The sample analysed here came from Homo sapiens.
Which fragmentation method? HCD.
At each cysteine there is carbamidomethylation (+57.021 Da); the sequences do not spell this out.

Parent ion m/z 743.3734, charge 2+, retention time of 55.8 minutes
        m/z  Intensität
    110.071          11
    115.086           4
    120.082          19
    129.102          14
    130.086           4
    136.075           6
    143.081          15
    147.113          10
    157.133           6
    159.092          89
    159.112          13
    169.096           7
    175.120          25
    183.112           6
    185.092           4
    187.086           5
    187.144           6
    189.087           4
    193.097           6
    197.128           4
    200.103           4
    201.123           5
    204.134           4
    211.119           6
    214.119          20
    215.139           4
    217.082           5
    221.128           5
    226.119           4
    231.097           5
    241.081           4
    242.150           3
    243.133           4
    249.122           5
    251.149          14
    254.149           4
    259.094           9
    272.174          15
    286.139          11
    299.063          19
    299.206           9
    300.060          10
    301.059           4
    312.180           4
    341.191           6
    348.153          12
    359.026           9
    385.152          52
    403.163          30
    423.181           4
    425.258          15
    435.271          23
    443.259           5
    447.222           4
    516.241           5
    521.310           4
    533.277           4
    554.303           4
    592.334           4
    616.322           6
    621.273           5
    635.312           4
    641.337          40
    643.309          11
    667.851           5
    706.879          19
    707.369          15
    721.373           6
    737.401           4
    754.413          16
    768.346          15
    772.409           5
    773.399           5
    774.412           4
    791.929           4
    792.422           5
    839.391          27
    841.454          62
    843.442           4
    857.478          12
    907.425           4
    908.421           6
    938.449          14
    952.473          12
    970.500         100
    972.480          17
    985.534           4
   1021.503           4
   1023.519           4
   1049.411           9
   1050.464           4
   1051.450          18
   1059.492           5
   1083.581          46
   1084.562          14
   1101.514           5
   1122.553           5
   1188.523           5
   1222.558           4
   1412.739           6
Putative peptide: DTWIESISELHR, high
PTMs: none
Molecular formula: C65H100N18O22
Calculated monoisotopic mass: 1484.7260 Da
Error: +4.2 ppm
Cleavages seen: 10 of 11
Order not fixed by the main ion series: D1-T2
Peak labels: 175.120 = y1, 312.180 = y2, 425.258 = y3, 554.303 = y4, 641.337 = y5, 754.413 = y6, 841.454 = y7, 970.500 = y8, 1083.581 = y9, 217.082 = b2, 403.163 = b3, 516.241 = b4, 737.401 = y6-NH3, 952.473 = y8-H2O, 533.277 = y9-H2O++, 385.152 = b3-H2O, 189.087 = a2, 183.112 = internal SI-H2O, 201.123 = internal SI, 215.139 = internal IE-CO, 243.133 = internal IE, 251.149 = internal LH, 110.071 = imm. H, 159.092 = imm. W